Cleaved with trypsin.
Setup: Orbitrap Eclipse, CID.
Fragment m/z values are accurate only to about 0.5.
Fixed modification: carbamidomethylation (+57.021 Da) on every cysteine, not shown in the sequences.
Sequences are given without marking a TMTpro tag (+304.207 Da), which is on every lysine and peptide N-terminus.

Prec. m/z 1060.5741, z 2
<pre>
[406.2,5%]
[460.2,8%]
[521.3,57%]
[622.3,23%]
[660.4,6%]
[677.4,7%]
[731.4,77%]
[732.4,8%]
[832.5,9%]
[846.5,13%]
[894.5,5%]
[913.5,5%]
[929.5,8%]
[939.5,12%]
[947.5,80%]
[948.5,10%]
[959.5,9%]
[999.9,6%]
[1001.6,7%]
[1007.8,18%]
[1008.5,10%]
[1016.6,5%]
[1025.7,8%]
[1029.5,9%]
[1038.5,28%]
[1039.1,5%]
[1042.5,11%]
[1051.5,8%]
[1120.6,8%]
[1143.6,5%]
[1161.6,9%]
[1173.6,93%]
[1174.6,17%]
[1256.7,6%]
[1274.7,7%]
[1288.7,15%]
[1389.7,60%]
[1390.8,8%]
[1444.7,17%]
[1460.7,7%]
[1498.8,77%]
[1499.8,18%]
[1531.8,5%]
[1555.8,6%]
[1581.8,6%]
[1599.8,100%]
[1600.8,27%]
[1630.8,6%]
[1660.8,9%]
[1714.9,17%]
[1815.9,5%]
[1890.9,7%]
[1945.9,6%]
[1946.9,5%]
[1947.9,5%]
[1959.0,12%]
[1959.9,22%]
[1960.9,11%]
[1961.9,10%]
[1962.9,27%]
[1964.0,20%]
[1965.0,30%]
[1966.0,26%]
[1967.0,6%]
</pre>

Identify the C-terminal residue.
Residue: arginine (R).

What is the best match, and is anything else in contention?
TDTPLDLTLDAAELTAR
ID confidence: secure

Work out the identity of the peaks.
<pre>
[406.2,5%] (b1+)
[460.2,8%] (y4+)
[521.3,57%] (b2+)
[622.3,23%] (b3+)
[660.4,6%] (y6+)
[677.4,7%] (?)
[731.4,77%] (y7+)
[732.4,8%] (y7+ isotope)
[832.5,9%] (b5+)
[846.5,13%] (y8+)
[894.5,5%] (?)
[913.5,5%] (?)
[929.5,8%] (b6-H2O+)
[939.5,12%] (?)
[947.5,80%] (b6+)
[948.5,10%] (b6+ isotope)
[959.5,9%] (y9+)
[999.9,6%] (?)
[1001.6,7%] (?)
[1007.8,18%] (?)
[1008.5,10%] (?)
[1016.6,5%] (?)
[1025.7,8%] (?)
[1029.5,9%] (?)
[1038.5,28%] (?)
[1039.1,5%] (?)
[1042.5,11%] (b7-H2O+ or y10-H2O+)
[1051.5,8%] (prec-H2O++)
[1120.6,8%] (?)
[1143.6,5%] (b8-H2O+)
[1161.6,9%] (b8+)
[1173.6,93%] (y11+)
[1174.6,17%] (y11+ isotope)
[1256.7,6%] (b9-H2O+)
[1274.7,7%] (b9+)
[1288.7,15%] (y12+)
[1389.7,60%] (b10+)
[1390.8,8%] (b10+ isotope)
[1444.7,17%] (?)
[1460.7,7%] (b11+)
[1498.8,77%] (y14+)
[1499.8,18%] (y14+ isotope)
[1531.8,5%] (b12+)
[1555.8,6%] (?)
[1581.8,6%] (y15-H2O+)
[1599.8,100%] (y15+)
[1600.8,27%] (y15+ isotope)
[1630.8,6%] (?)
[1660.8,9%] (b13+)
[1714.9,17%] (y16+)
[1815.9,5%] (?)
[1890.9,7%] (?)
[1945.9,6%] (b16+)
[1946.9,5%] (b16+ isotope)
[1947.9,5%] (?)
[1959.0,12%] (?)
[1959.9,22%] (?)
[1960.9,11%] (?)
[1961.9,10%] (?)
[1962.9,27%] (?)
[1964.0,20%] (?)
[1965.0,30%] (?)
[1966.0,26%] (?)
[1967.0,6%] (?)
</pre>

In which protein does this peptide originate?
Succinyl-diaminopimelate desuccinylase (KY5_5245, A0A291QFM9), residues 2 to 18.